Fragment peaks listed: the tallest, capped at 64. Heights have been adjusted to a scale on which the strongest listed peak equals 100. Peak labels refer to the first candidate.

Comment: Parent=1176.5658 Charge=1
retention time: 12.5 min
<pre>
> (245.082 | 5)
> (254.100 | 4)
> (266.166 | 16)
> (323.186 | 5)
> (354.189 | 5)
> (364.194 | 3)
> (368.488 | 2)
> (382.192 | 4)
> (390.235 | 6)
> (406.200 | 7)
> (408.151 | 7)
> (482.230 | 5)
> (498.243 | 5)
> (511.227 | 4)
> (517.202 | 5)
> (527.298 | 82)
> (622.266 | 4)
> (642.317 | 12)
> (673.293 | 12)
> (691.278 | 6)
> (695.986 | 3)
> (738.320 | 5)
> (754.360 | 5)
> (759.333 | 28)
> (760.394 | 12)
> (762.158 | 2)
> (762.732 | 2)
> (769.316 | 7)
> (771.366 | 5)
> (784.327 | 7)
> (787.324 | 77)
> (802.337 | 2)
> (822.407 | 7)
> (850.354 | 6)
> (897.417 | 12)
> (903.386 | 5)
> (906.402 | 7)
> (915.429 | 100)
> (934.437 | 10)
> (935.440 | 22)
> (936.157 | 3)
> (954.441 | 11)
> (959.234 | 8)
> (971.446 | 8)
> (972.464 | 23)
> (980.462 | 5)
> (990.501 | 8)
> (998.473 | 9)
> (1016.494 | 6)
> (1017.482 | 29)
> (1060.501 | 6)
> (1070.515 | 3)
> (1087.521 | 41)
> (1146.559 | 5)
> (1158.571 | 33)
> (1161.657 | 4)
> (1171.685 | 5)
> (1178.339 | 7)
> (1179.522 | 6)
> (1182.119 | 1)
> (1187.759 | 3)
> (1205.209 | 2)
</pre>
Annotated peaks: 245.08 is int ED, 266.17 is int HK, 390.24 is y4, 406.20 is b3, 527.30 is y5, 642.32 is y6, 754.36 is y7-17, 759.33 is a6, 769.32 is b6-18, 771.37 is y7, 787.32 is b6, 897.42 is b7-18, 915.43 is b7, 934.44 is y8, 998.47 is b8-18, 1016.49 is b8, 1070.52 is b9-17, 1087.52 is b9, 1158.57 is parent-18
Ranking:
  LEYEDHKTAA, 0.99
Elemental formula: C51H77N13O19 | Matched intensity: 62% | Bonds covered: 8 of 9 | Protein: Heterogeneous nuclear ribonucleoprotein Q (SYNCRIP, O60506) | Protein positions: 291-300 | Species: Homo sapiens

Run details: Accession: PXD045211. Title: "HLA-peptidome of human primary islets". Taxonomy: Homo sapiens. Experimental condition: material: pancreatic islets; clinical group: non-diabetic donor; treatment: none (untreated); extract: HLA class I-bound peptides (W6/32 immunoprecipitation). The experiment did not involve protease digestion of the sample. The measurements were made on timsTOF SCP.